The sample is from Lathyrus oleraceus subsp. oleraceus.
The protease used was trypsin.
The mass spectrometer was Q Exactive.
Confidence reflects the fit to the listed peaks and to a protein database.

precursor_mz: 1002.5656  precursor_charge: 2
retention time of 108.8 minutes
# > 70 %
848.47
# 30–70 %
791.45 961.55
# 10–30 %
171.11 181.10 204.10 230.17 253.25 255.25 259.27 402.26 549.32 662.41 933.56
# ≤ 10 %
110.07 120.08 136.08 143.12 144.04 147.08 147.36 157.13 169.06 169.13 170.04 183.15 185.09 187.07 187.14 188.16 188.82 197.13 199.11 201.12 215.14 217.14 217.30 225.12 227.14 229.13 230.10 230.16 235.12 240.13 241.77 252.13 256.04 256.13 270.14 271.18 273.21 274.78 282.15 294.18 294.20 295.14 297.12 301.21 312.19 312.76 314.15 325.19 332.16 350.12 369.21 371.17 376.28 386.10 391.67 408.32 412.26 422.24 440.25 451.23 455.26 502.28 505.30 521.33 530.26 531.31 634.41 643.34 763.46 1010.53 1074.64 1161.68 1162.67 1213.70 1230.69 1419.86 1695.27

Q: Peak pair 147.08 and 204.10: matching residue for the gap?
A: The residue matching the gap of 57.02 is glycine (G), residue mass 57.02.

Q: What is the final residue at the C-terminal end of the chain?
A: It is glutamine (Q).

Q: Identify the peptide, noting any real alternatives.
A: [+229.1629]-ATFLEGIISSLPTLGAGQ (confident)

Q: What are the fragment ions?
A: 120.08: imm(F); 143.12: int(GI-CO); 147.08: y1; 171.11: int(GI); 181.10: int(PT-H2O); 187.07: y2-NH3; 187.14: int(TL-CO); 197.13: int(TL-H2O); 199.11: int(PT); 201.12: int(IS); 204.10: y2; 215.14: int(TL); 230.17: whole tag; 273.21: a1; 294.18: int(LPT-H2O); 301.21: b1; 312.19: int(LPT); 314.15: y4-H2O; 332.16: y4; 369.21: int(PTLG); 402.26: b2; 440.25: int(PTLGA); 521.33: a3; 531.31: b3-H2O; 549.32: b3; 634.41: a4; 643.34: y7; 662.41: b4; 763.46: a5; 791.45: b5; 848.47: b6; 933.56: a7; 961.55: b7; 1074.64: b8; 1161.68: b9; 1230.69: b10-H2O

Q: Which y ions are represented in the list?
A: y1, y2, y4 and y7.

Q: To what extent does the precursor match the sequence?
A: Theoretical m/z 1002.5644; mass error +1.2 ppm.

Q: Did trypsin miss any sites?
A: The peptide contains none.

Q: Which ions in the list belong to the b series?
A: b1, b2, b3, b4, b5, b6, b7, b8 and b9.